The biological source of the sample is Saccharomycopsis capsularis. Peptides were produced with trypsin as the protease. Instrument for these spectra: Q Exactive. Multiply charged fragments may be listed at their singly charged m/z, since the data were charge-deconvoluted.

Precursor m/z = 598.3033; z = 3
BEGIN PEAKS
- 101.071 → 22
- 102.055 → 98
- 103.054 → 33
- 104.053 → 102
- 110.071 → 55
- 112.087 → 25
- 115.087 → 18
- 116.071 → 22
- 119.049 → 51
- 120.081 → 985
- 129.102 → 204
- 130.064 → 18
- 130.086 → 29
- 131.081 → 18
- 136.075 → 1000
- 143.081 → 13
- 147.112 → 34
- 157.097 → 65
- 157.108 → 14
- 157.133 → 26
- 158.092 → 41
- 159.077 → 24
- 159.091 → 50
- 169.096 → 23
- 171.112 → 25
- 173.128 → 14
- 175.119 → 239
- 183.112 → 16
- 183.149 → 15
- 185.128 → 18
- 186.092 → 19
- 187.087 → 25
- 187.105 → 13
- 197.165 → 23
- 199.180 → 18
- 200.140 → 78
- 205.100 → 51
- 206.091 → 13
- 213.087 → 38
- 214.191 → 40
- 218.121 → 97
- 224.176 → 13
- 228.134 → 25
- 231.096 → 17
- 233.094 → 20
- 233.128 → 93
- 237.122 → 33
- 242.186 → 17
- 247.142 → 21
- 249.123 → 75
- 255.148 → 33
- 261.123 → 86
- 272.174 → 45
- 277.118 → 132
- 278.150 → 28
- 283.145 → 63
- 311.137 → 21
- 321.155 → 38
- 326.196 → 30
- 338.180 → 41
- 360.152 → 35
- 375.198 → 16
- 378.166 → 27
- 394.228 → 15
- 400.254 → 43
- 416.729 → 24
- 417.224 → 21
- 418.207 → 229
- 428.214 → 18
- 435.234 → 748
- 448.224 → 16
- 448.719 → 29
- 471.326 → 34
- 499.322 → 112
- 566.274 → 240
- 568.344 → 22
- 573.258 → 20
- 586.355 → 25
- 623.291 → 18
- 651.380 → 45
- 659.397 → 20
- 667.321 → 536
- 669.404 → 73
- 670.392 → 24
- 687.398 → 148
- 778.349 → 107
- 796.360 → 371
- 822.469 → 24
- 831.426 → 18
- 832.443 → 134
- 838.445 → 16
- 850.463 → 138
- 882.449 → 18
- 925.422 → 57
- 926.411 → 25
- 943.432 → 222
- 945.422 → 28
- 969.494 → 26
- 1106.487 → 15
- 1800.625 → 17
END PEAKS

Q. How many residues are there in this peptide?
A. Peptide length = 15 residues.

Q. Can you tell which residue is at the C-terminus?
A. R, arginine.

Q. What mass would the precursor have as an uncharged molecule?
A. 1791.888 Da, obtained as 3 × (m/z − 1.00728).

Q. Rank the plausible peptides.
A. KISAVSTYFETMPYR
Conf.: firm, 99%
Competing matches: none in contention

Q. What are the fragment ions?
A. y1 at 175.119, y2 at 338.180, y3 at 435.234, y3++ at 218.121, y4 at 566.274, y5 at 667.321, y6 at 796.360, y7 at 943.432, y8 at 1106.487, b2 at 242.186, b4 at 400.254, b5 at 499.322, b6 at 586.355, b7 at 687.398, b8 at 850.463, y1-H2O at 157.108, y1-NH3 at 158.092, y2-NH3 at 321.155, y3-NH3 at 418.207, y6-H2O at 778.349, y7-H2O at 925.422, y7-NH3 at 926.411, b2-H2O at 224.176, b6-H2O at 568.344, b8-H2O++ at 416.729, b8-NH3++ at 417.224, a2 at 214.191, a5 at 471.326, a8 at 822.469, int(SA-CO) at 131.081, int(SA) at 159.077, int(VS-H2O) at 169.096, int(AV) at 171.112, int(VS) at 187.105, int(TM-CO) at 205.100, int(ET-H2O) at 213.087, int(ET) at 231.096, int(TM) at 233.094, int(PY-CO) at 233.128, int(FE-CO) at 249.123, int(PY) at 261.123, int(FE) at 277.118, int(YF-CO) at 283.145, int(YF) at 311.137, int(FET-H2O) at 360.152, int(FET) at 378.166, immonium E at 102.055, immonium M at 104.053, immonium R-NH3 at 112.087, immonium F at 120.081, immonium Y at 136.075

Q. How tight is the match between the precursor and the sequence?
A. From the calculated m/z, 598.3028, an error of +0.8 ppm follows.